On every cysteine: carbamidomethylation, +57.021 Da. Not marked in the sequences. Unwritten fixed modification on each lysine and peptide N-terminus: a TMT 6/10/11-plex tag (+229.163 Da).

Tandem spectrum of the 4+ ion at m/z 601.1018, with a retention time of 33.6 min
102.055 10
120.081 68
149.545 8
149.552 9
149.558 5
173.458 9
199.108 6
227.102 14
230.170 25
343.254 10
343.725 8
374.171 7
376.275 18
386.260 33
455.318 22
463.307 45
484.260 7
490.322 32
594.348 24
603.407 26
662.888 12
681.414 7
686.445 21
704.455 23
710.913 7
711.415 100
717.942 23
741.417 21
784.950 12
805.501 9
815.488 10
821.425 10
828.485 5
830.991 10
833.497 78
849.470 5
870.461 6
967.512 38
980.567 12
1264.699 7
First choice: LFITEFPKPEFMSK
Match confidence: confident, 99%
Not ruled out: none
Modified residues: only the fixed ones; Elemental formula: C107[13C]12H184N19[15N]3O27S; Bond coverage: 13 of 13; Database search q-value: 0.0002; From protein: 5'-AMP-activated protein kinase subunit gamma-1 (PRKAG1, P54619); Location: 178-191; Protein's organism: Homo sapiens; Precursor neutral mass: 2400.378 Da; Order not fixed by the main ion series: none
Ions assigned: y1 +K = 376.275, y2 +S = 463.307, y3 +M = 594.348, y4 +F = 741.417, y5 +E = 870.461, y6 +P = 967.512, y6++ = 484.260, y7++ +K = 662.888, y8++ +P = 711.415, y9++ +F = 784.950, y10++ +E = 849.470, b1 +L = 343.254, b2 +F = 490.322, b3 +I = 603.407, b4 +T = 704.455, b5 +E = 833.497, b6 +F = 980.567, b8++ +PK = 717.942, b10++ +PE = 830.991, b4-H2O = 686.445, b5-H2O = 815.488, a5 = 805.501, internal PE-CO = 199.108, internal PE = 227.102, internal EFP = 374.171, internal PK = 455.318, internal PKPE = 681.414, internal PKPEF = 828.485, immonium E = 102.055, immonium F = 120.081, whole tag = 230.170

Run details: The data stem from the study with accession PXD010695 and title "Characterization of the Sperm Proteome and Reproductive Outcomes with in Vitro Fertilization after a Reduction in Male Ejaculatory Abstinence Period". The origin of the sample is Homo sapiens. Experimental condition: material: sperm from semen; clinical group: normal. The peptides result from digestion with trypsin. The instrument in this experiment was Orbitrap Fusion; ions were fragmented by HCD.